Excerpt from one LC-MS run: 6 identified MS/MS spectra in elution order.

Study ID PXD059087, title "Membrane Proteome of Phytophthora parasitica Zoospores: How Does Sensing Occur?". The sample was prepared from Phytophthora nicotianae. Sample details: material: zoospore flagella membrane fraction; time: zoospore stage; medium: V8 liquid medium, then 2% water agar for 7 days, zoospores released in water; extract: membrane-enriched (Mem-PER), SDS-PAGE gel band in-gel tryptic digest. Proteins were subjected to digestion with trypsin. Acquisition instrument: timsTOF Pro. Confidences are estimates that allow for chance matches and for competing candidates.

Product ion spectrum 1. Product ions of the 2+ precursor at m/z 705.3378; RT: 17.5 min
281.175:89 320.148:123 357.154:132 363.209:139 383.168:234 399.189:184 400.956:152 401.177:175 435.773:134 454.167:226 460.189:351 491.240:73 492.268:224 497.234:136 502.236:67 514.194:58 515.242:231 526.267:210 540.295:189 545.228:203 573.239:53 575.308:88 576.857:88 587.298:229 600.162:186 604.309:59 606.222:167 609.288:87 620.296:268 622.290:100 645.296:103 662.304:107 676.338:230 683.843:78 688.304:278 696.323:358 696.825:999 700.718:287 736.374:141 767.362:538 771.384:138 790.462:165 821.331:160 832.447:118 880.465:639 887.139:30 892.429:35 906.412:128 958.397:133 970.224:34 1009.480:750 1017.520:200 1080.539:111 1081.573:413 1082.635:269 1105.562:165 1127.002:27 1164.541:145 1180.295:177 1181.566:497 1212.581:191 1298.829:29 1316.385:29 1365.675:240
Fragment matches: 491.240 -> y4; 620.296 -> y5; 767.362 -> y6; 1009.480 -> y8; 1080.539 -> y9; 1181.566 -> y10; 401.177 -> b4; 1164.541 -> y10-NH3; 383.168 -> b4-H2O; 696.323 -> precursor-H2O²⁺; 696.825 -> precursor-NH3²⁺
Best candidate: NNTAELFEQSEK
Match probability: 95%
PTMs: none
Calculated monoisotopic mass: 1408.6470 Da
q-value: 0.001
Observed mass: 1408.661 Da

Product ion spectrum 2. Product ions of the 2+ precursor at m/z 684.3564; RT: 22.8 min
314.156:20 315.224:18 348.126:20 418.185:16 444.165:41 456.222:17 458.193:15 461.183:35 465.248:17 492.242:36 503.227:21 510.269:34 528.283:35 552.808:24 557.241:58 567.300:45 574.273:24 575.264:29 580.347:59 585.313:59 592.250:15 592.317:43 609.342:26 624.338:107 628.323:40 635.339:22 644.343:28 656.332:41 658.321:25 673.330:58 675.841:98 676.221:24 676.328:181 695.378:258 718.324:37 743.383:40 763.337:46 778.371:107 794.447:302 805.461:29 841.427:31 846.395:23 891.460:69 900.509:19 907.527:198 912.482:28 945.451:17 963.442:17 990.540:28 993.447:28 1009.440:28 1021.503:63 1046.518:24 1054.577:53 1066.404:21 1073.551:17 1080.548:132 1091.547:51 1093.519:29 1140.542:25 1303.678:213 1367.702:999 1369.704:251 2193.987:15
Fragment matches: 624.338 -> y6; 695.378 -> y7; 794.447 -> y8; 907.527 -> y9; 1054.577 -> y10; 461.183 -> b5; 574.273 -> b6; 673.330 -> b7; 444.165 -> b5-NH3; 510.269 -> b6-CH4SO; 557.241 -> b6-NH3; 609.342 -> b7-CH4SO; 675.841 -> precursor-NH3²⁺; 1367.702 -> precursor
Best candidate: AGANM(ox)IVAGSSVFK
Match probability: 90%
PTMs: oxidation on M5
Calculated monoisotopic mass: 1366.6915 Da
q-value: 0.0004
Observed mass: 1366.698 Da

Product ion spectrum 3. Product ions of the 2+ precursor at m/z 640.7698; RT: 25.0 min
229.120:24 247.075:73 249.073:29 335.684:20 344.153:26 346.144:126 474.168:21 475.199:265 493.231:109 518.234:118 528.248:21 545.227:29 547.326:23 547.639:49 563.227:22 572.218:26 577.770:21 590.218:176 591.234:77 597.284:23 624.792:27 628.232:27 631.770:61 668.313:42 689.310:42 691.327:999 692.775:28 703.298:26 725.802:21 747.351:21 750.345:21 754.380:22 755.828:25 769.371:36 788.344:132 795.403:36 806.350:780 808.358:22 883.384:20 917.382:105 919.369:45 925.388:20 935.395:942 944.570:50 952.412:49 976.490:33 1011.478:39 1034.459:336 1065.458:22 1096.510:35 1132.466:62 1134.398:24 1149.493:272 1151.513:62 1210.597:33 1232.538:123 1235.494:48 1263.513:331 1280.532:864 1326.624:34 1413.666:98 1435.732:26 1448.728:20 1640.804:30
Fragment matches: 493.231 -> y3; 691.327 -> y5; 806.350 -> y6; 935.395 -> y7; 1034.459 -> y8; 1149.493 -> y9; 247.075 -> b2; 346.144 -> b3; 590.218 -> b5; 788.344 -> y6-H2O; 917.382 -> y7-H2O; 1132.466 -> y9-NH3; 631.770 -> precursor-H2O²⁺; 1280.532 -> precursor; 229.120 -> int. VE; 474.168 -> int. DPTC(cam)
Best candidate: MDVEDPTC(cam)WK
Match probability: 99%
PTMs: carbamidomethylation on C8
Calculated monoisotopic mass: 1279.5213 Da
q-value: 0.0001
Observed mass: 1279.525 Da

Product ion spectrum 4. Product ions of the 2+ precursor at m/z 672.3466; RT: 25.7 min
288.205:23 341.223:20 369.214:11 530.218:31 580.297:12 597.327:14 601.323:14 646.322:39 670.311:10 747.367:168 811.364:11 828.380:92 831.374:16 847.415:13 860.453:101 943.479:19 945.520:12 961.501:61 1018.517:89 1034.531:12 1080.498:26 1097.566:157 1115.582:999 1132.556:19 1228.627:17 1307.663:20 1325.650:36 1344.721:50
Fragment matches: 288.205 -> y2; 646.322 -> y5; 747.367 -> y6; 860.453 -> y7; 961.501 -> y8; 1018.517 -> y9; 1115.582 -> y10; 597.327 -> b6; 1097.566 -> y10-H2O; 369.214 -> int. LPGT
Best candidate: DLPGTITNEDIR
Match probability: 99%
PTMs: none
Calculated monoisotopic mass: 1342.6729 Da
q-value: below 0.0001
Observed mass: 1342.679 Da

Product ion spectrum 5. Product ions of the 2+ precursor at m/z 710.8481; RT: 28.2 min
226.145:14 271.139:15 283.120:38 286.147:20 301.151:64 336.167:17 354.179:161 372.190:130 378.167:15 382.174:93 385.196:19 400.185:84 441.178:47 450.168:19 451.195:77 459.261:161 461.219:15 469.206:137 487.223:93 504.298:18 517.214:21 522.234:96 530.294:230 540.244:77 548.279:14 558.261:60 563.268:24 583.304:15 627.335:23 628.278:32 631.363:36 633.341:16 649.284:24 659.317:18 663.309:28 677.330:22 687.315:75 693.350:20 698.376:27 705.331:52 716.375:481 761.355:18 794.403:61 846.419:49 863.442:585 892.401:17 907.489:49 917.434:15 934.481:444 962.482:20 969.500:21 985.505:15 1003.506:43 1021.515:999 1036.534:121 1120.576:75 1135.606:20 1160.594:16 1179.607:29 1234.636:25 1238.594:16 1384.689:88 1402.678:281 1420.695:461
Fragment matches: 459.261 -> y5; 530.294 -> y6; 716.375 -> y7; 863.442 -> y8; 934.481 -> y9; 1021.515 -> y10; 1120.576 -> y11; 1234.636 -> y13; 400.185 -> b5; 487.223 -> b6; 558.261 -> b7; 705.331 -> b8; 698.376 -> y7-H2O; 846.419 -> y8-NH3; 917.434 -> y9-NH3; 1003.506 -> y10-H2O; 1160.594 -> y12-NH3; 382.174 -> b5-H2O; 469.206 -> b6-H2O; 540.244 -> b7-H2O; 687.315 -> b8-H2O; 372.190 -> a5; 677.330 -> a8; 1420.695 -> precursor; 271.139 -> int. GGGV; 301.151 -> int. GGVS
Best candidate: EGGGVSAFWAGTGPK
Match probability: 99%
PTMs: none
Calculated monoisotopic mass: 1419.6783 Da
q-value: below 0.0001
Protein's organism: Phytophthora nicotianae
Observed mass: 1419.682 Da
Probable co-eluting peptide: VDAVELYQDQLK, 2+, precursor 710.88. Ions: 627.335 -> b6; 794.403 -> y6; 907.489 -> y7; 1036.534 -> y8; 1135.606 -> y9

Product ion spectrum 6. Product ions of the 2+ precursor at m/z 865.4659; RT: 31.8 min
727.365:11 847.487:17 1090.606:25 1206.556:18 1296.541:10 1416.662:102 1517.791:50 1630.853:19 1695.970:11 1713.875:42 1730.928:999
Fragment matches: 847.487 -> y7; 1090.606 -> y10; 1630.853 -> y15; 727.365 -> b7
Best candidate: VPSDQISGVANQFVIR
Match probability: 90%
PTMs: none
Calculated monoisotopic mass: 1728.9159 Da
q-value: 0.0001
Observed mass: 1728.917 Da